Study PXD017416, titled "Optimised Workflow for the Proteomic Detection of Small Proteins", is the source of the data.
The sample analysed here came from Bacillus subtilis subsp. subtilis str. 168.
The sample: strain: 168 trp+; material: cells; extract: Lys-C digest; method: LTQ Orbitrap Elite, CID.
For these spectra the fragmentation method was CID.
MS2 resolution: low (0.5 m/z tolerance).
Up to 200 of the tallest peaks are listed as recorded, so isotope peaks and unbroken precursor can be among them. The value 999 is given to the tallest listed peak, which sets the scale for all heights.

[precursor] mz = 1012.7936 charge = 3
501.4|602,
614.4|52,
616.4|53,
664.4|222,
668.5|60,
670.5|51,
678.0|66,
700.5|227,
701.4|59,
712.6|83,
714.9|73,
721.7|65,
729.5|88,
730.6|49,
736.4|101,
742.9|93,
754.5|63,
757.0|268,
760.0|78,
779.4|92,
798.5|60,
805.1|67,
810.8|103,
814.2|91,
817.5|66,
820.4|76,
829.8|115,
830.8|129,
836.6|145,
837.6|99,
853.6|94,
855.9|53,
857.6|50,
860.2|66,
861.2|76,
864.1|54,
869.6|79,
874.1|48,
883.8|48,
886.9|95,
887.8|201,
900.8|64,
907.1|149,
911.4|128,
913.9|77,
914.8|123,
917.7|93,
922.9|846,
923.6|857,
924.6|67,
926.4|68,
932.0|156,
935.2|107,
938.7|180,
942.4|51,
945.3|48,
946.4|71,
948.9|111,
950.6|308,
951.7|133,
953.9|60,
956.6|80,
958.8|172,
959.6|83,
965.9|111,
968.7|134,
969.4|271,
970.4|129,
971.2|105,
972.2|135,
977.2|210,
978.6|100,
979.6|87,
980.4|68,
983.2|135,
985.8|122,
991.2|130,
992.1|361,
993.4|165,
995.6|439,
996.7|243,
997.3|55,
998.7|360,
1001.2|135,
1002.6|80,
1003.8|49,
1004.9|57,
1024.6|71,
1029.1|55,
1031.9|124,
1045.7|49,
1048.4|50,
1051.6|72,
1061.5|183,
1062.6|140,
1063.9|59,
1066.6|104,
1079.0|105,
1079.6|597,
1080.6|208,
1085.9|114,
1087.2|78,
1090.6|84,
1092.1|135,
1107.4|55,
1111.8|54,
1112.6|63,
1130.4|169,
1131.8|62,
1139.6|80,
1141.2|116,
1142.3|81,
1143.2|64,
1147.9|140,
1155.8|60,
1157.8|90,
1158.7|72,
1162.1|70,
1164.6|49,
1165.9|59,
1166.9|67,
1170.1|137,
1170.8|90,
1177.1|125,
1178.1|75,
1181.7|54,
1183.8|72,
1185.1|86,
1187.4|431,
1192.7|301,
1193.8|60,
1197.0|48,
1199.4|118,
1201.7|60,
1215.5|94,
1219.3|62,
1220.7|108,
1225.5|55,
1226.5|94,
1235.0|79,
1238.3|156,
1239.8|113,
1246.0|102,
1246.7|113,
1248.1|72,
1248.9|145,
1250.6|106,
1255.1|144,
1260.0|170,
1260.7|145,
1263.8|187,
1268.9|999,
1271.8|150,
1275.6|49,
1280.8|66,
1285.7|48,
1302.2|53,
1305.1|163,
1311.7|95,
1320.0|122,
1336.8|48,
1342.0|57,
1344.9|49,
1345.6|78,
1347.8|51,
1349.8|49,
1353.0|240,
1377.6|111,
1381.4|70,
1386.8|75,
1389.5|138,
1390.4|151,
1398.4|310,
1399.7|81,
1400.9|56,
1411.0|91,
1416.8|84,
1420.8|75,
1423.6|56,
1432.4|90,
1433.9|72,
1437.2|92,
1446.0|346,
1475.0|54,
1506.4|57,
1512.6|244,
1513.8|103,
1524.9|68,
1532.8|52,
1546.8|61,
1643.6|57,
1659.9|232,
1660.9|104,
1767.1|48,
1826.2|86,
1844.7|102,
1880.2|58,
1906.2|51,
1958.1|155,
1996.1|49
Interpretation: [Carbamidomethyl]-IAGENPDYHTEDLFNAIENGDYPAWK [tentative, 60%]; or none of these [tentative, 40%]
Ions assigned: 1268.9: b22²⁺, 922.9: b16²⁺, 501.4: y4, 1079.6: y9, 1187.4: b21²⁺, 992.1: y17²⁺, 1446.0: b25²⁺, 1398.4: y24²⁺, 950.6: y8, 1192.7: y10, 757.0: b13²⁺, 1353.0: b24²⁺, 1659.9: b14, 700.5: b12²⁺, 664.4: y5, 1080.6: y9 isotope, 887.8: b15²⁺, 1263.8: y11, 1061.5: y9-H2O, 1305.1: y22²⁺, 1958.1: b17, 836.6: y7, 1062.6: y9-H2O isotope, 951.7: y8 isotope, 830.8: b14²⁺, 1246.7: y11-NH3, 1660.9: b14 isotope, 736.4: b7-H2O, 837.6: y7 isotope, 779.4: y6, 1433.9: y25²⁺, 1524.9: y13, 754.5: b7, 1193.8: y10 isotope